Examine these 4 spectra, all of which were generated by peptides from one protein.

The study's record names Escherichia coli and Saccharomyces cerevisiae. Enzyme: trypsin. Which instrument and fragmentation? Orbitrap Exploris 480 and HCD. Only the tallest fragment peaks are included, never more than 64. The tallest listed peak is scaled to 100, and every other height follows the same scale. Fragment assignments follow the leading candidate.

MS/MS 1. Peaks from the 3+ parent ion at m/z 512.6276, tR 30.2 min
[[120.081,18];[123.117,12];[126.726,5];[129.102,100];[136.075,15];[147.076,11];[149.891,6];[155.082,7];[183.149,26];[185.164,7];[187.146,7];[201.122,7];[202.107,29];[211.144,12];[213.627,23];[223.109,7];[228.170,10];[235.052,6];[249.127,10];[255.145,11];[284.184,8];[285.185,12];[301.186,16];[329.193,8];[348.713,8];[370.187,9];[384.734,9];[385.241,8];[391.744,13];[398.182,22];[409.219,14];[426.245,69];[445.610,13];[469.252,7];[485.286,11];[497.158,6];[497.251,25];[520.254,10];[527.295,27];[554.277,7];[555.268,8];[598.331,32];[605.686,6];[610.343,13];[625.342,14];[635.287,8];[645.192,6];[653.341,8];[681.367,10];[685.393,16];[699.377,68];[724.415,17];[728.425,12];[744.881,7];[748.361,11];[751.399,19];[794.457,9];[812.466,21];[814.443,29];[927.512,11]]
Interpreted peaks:
| m/z | ion |
|---|---|
| 329.193 | y3 +GPR |
| 426.245 | y4 +P |
| 213.627 | y4 2+ |
| 527.295 | y5 +T |
| 598.331 | y6 +A |
| 699.377 | y7 +T |
| 812.466 | y8 +I |
| 228.170 | b2 +VK |
| 625.342 | b6 |
| 724.415 | b7 +V |
| 255.145 | y2-NH3 |
| 409.219 | y4-NH3 |
| 681.367 | y7-H2O |
| 794.457 | y8-H2O |
| 211.144 | b2-NH3 |
| 398.182 | internal PGGW |
| 497.251 | internal PGGWV |
Peptide candidates: {"VKPGGWVITATPGPR": "99%"}

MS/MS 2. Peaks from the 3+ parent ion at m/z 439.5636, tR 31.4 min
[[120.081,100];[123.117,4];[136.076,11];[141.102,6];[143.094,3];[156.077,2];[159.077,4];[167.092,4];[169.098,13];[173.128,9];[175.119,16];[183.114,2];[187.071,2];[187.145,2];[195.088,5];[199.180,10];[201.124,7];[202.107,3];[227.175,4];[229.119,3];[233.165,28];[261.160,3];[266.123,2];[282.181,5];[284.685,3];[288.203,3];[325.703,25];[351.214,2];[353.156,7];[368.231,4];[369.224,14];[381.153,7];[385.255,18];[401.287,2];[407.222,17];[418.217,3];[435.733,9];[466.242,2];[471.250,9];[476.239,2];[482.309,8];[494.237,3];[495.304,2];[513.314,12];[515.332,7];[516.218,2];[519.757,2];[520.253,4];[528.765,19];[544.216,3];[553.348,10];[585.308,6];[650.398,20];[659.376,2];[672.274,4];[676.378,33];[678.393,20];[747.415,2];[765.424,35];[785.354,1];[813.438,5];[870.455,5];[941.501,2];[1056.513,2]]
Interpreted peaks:
| m/z | ion |
|---|---|
| 175.119 | y1 +R |
| 288.203 | y2 +L |
| 385.255 | y3 +P |
| 513.314 | y4 +Q |
| 676.378 | y5 +Y |
| 813.438 | y6 +H |
| 407.222 | y6 2+ |
| 870.455 | y7 +G |
| 435.733 | y7 2+ |
| 941.501 | y8 +A |
| 471.250 | y8 2+ |
| 1056.513 | y9 +D |
| 528.765 | y9 2+ |
| 585.308 | y10 2+ +L |
| 261.160 | b2 +FL |
| 368.231 | y3-NH3 |
| 495.304 | y4-H2O |
| 519.757 | y9-H2O 2+ |
| 520.253 | y9-NH3 2+ |
| 233.165 | a2 |
| 159.077 | internal DA-CO |
| 167.092 | internal GH-CO |
| 187.071 | internal DA |
| 195.088 | internal GH |
| 201.124 | internal LD-CO |
| 229.119 | internal LD |
| 266.123 | internal AGH |
| 381.153 | internal DAGH |
| 120.081 | immonium F |
| 136.076 | immonium Y |
Peptide candidates: {"FLDAGHYQPLR": "99%"}

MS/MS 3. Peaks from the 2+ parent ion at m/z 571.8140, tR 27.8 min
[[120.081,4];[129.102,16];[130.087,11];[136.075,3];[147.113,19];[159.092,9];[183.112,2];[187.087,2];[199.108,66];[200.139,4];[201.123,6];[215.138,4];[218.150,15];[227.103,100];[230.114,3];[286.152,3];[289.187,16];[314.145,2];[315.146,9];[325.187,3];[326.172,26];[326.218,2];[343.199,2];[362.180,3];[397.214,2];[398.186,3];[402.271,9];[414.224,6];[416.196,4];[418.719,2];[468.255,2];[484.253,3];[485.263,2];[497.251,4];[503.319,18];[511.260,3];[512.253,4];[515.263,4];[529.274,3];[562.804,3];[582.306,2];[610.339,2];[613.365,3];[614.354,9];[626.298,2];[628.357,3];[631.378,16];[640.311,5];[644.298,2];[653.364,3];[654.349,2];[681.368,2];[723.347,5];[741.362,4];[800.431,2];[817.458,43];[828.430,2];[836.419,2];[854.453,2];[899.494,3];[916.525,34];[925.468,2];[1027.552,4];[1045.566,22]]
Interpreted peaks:
| m/z | ion |
|---|---|
| 147.113 | y1 +K |
| 218.150 | y2 +A |
| 289.187 | y3 +A |
| 402.271 | y4 +L |
| 503.319 | y5 +T |
| 631.378 | y6 +Q |
| 817.458 | y7 +W |
| 916.525 | y8 +V |
| 1045.566 | y9 +E |
| 227.103 | b2 +PE |
| 326.172 | b3 +V |
| 512.253 | b4 +W |
| 640.311 | b5 +Q |
| 741.362 | b6 +T |
| 129.102 | y1-H2O |
| 130.087 | y1-NH3 |
| 200.139 | y2-H2O |
| 201.123 | y2-NH3 |
| 613.365 | y6-H2O |
| 614.354 | y6-NH3 |
| 800.431 | y7-NH3 |
| 899.494 | y8-NH3 |
| 1027.552 | y9-H2O |
| 723.347 | b6-H2O |
| 199.108 | a2 |
| 484.253 | a4 |
| 562.804 | precursor-H2O 2+ |
| 215.138 | internal TL |
| 230.114 | internal QT |
| 286.152 | internal VW |
| 315.146 | internal WQ |
| 325.187 | internal QTL-H2O |
| 343.199 | internal QTL |
| 416.196 | internal WQT |
| 515.263 | internal VWQT |
| 529.274 | internal WQTL |
| 159.092 | immonium W |
Peptide candidates: {"PEVWQTLAAK": "99%"}

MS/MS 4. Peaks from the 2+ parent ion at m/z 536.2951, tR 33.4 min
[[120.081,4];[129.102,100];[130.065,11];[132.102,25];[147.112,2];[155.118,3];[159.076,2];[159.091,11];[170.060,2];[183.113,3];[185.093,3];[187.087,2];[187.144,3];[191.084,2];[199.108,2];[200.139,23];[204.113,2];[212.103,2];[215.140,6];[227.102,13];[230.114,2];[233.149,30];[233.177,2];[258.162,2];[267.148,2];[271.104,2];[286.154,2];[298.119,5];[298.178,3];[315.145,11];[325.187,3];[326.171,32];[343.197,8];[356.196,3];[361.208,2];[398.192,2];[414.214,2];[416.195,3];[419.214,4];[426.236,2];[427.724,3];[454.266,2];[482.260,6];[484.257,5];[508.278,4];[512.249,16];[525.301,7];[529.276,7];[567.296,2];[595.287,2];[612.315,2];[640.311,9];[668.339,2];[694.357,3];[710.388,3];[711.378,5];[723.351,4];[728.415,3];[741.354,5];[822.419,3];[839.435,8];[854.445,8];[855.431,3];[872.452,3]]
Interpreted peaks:
| m/z | ion |
|---|---|
| 132.102 | y1 +L |
| 233.149 | y2 +T |
| 361.208 | y3 +Q |
| 872.452 | y7 |
| 200.139 | b2 +AK |
| 426.236 | b4 +PE |
| 525.301 | b5 +V |
| 711.378 | b6 +W |
| 356.196 | b6 2+ |
| 839.435 | b7 +Q |
| 215.140 | y2-H2O |
| 343.197 | y3-H2O |
| 529.276 | y4-H2O |
| 854.445 | y7-H2O |
| 855.431 | y7-NH3 |
| 183.113 | b2-NH3 |
| 508.278 | b5-NH3 |
| 694.357 | b6-NH3 |
| 822.419 | b7-NH3 |
| 326.171 | internal PEV |
| 414.214 | internal VWQ |
| 416.195 | internal WQT |
| 454.266 | internal KPEV |
| 512.249 | internal PEVW |
| 640.311 | internal PEVWQ |
| 741.354 | internal PEVWQT |
| 159.091 | immonium W |
Peptide candidates: {"AKPEVWQTL": "99%"}

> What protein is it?
23S rRNA (guanine(745)-N(1))-methyltransferase (rlmA, P36999, Escherichia coli).

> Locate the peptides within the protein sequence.
FLDAGHYQPLR (61-71), VKPGGWVITATPGPR (168-182), AKPEVWQTL (240-248), PEVWQTLAAK (242-251).

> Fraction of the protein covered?
14% of the sequence (38 out of 269 residues).